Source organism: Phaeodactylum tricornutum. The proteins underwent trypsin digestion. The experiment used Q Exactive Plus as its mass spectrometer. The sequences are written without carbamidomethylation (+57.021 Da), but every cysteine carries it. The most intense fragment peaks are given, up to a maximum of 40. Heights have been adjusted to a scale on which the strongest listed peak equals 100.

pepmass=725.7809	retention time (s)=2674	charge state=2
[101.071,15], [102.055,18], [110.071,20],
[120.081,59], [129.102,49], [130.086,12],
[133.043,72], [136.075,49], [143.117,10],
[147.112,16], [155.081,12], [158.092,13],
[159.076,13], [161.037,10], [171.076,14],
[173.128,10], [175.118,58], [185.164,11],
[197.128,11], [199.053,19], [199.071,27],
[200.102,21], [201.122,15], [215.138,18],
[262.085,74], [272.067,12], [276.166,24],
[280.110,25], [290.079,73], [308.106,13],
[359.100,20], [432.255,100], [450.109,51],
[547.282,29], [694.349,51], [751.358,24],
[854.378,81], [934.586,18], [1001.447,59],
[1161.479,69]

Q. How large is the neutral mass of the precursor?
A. Applying (m/z − 1.00728) × 2 yields 1449.547 Da.

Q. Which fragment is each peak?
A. y4 at 432.255, y7 at 854.378, a2 at 262.085, b2 at 290.079, a1 at 133.043, y9 at 1161.479, immonium F at 120.081, y8 at 1001.447, y1 at 175.118, y6 at 694.349, b3 at 450.109, y5 at 547.282, CF-28 internal at 280.110, y2 at 276.166, immonium E at 102.055, VT internal at 201.122, CF internal at 308.106, y1-17 at 158.092, b2-18 at 272.067, VT-28 internal at 173.128

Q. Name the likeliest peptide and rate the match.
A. CECFCFDGVTR (secure)

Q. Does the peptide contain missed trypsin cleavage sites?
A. There are none.

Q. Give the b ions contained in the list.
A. b2 and b3.

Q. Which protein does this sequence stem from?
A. Eukaryotic translation initiation factor 4C (PHATRDRAFT_8976, B7FP79), residues 42 to 52.